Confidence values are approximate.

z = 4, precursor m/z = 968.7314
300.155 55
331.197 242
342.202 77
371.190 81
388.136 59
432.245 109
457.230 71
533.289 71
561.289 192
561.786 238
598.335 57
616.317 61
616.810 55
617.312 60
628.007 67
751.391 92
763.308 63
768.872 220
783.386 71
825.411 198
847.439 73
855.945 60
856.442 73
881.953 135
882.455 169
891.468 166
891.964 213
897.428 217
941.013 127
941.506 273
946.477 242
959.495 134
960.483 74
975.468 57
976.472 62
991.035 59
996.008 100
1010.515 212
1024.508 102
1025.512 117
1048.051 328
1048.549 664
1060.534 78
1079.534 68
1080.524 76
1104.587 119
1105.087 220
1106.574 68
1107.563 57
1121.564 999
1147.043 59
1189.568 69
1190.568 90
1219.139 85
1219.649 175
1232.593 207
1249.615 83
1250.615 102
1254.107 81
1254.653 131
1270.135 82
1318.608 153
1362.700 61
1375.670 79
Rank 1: DSGHAGARDIVSIQELIEVEEEEEILLNSYTTPSK (good)
Modified residues: none | Chemical formula: C166H267N43O63 | Monoisotopic mass: 3870.9011 Da | Bond coverage: 16 of 34 | Residues the ladder does not order: D1-V11, S12-E15, S29-Y30, P33-K35
Fragment matches:
* 331.197 = y_3
* 432.245 = y_4
* 533.289 = y_5
* 783.386 = y_7
* 897.428 = y_8
* 1010.515 = y_9
* 1079.534 = b_11
* 768.872 = b_15++
* 825.411 = b_16++
* 881.953 = b_17++
* 946.477 = b_18++
* 996.008 = b_19++
* 1060.534 = b_20++
* 1189.568 = b_22++
* 1254.107 = b_23++
* 1318.608 = b_24++
* 1106.574 = y_10-NH3
* 1219.649 = y_11-NH3
* 300.155 = TTP internal
* 342.202 = IEV internal
* 371.190 = IQE internal
* 388.136 = EEE internal
* 882.455 = b_17++ 13C
Probably co-isolated: STSIQSFKDKTISSSLAVVDLIDAIQPGCINYDLVK, charge 4, m/z 968.01; its peaks: y_6 751.391, y_9 1024.508, y_10 1121.564, y_11 1249.615, y_12 1362.700

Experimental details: Sampled organism(s): Homo sapiens. The study asks which proteins interact with the previously uncharacterised protein CYYR1. HEK293 cells were transfected with GFP-CYYR1 or GFP alone, and lysates were purified on GFP-Trap resin and compared by label-free quantitative proteomics, with five biological replicates per condition. Conditions of this sample: strain: HEK293; material: cell lysate; extract: GFP-Trap affinity pull-down. enzyme=trypsin. Run on Q Exactive HF-X, fragmented with HCD.